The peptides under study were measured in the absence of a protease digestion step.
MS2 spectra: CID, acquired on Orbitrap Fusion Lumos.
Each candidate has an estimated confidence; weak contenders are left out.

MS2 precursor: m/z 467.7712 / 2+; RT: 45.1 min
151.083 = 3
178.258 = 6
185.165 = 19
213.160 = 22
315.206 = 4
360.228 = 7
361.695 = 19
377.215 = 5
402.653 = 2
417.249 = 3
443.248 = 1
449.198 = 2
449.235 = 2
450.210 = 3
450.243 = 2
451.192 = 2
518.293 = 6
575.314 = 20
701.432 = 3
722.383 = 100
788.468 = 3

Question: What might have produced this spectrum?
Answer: VLFGGKVSGA, 0.99

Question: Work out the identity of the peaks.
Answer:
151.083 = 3 [?]
178.258 = 6 [?]
185.165 = 19 [a2]
213.160 = 22 [b2]
315.206 = 4 [?]
360.228 = 7 [b3]
361.695 = 19 [y8 2+]
377.215 = 5 [?]
402.653 = 2 [?]
417.249 = 3 [b4]
443.248 = 1 [?]
449.198 = 2 [?]
449.235 = 2 [?]
450.210 = 3 [?]
450.243 = 2 [?]
451.192 = 2 [?]
518.293 = 6 [y6]
575.314 = 20 [y7]
701.432 = 3 [b7]
722.383 = 100 [y8]
788.468 = 3 [b8]

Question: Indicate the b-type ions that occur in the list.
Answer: b2, b3, b4, b7 and b8.

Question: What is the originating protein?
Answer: Sphingosine-1-phosphate transporter MFSD2B (MFSD2B, A6NFX1), residues 83 to 92.